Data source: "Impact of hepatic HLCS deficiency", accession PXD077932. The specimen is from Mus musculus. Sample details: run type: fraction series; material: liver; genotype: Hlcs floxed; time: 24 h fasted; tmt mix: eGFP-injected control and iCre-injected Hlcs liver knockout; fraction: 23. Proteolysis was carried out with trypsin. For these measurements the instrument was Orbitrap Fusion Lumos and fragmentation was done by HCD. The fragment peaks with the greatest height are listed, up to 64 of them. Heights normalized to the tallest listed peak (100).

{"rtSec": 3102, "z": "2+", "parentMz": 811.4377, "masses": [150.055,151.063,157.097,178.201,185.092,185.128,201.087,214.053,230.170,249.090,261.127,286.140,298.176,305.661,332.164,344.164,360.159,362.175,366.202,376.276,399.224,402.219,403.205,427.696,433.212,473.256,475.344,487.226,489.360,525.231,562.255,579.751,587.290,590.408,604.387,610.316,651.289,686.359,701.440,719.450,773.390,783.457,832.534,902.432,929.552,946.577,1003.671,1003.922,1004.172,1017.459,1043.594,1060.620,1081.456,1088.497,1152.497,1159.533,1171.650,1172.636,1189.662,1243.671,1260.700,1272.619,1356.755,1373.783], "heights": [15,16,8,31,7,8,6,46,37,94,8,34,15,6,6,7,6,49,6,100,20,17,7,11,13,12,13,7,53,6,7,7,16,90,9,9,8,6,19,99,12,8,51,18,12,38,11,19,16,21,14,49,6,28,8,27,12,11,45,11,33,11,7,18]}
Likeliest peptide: TM[+15.9949]LAENNLETLK[+229.1629]
Match confidence: 0.99
Mods: oxidation on M2 and a TMT 6/10/11-plex tag on K12
Elemental formula: C66[13C]4H121N16[15N]O24S
Calculated mass: 1620.8596 Da
Explained intensity: 65%
Cleavages seen: 10 of 11
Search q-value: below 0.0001
Observed mass: 1620.861 Da
Residues whose order the peaks leave open: T1-M2
Fragment matches: y1+ 376.276, y2+ 489.360, y3+ 590.408, y4+ 719.450, y5+ 832.534, y6+ 946.577, y7+ 1060.620, y8+ 1189.662, y9+ 1260.700, y10+ 1373.783, b2+ 249.090, b3+ 362.175, b4+ 433.212, b5+ 562.255, y4-H2O+ 701.440, y6-NH3+ 929.552, y7-NH3+ 1043.594, y8-H2O+ 1171.650, y8-NH3+ 1172.636, y9-NH3+ 1243.671, y10-NH3+ 1356.755, b2-CH4SO+ 185.092, b3-CH4SO+ 298.176, b3-H2O+ 344.164, internal LA 185.128, internal AE 201.087, internal M[+15.9949]L 261.127, internal M[+15.9949]LA 332.164, intact tag 230.170